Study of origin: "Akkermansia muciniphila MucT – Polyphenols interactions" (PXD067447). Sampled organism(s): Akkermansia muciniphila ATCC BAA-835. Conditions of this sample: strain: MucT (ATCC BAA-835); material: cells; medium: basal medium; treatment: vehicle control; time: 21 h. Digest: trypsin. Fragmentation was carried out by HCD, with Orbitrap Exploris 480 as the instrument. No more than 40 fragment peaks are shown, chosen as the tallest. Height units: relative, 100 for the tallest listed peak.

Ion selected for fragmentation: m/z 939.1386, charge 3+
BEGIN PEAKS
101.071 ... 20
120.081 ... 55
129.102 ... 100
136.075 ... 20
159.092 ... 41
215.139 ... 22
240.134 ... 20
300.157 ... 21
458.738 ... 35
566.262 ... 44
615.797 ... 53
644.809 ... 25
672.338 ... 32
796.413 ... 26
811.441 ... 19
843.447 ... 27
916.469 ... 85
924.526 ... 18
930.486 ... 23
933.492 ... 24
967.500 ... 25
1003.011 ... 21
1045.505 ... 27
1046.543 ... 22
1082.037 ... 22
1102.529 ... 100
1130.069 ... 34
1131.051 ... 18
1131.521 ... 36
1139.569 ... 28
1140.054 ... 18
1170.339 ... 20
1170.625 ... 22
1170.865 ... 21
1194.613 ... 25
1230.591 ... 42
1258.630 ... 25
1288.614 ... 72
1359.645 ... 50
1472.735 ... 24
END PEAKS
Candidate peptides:
1) GELEKGMSPMAVLLAWGEPEQKMAGR (0.90)
Calculated mass: 2814.3867 Da; Explained intensity: 56%; Taxon: Akkermansia muciniphila; Measured neutral mass: 2814.394 Da; Residues the ladder does not order: G1-L3, E4-K5, G6-A11, P19-R26
Annotated peaks:
| m/z | ion |
|---|---|
| 916.469 | y8 |
| 458.738 | y8^2 |
| 1045.505 | y9 |
| 1102.529 | y10 |
| 1288.614 | y11 |
| 644.809 | y11^2 |
| 1359.645 | y12 |
| 1472.735 | y13 |
| 1130.069 | y21^2 |
| 1258.630 | y23^2 |
| 300.157 | b3 |
| 1131.521 | b11 |
| 566.262 | b11^2 |
| 1230.591 | b12 |
| 615.797 | b12^2 |
| 672.338 | b13^2 |
| 101.071 | imm(Q) |
| 159.092 | imm(W) |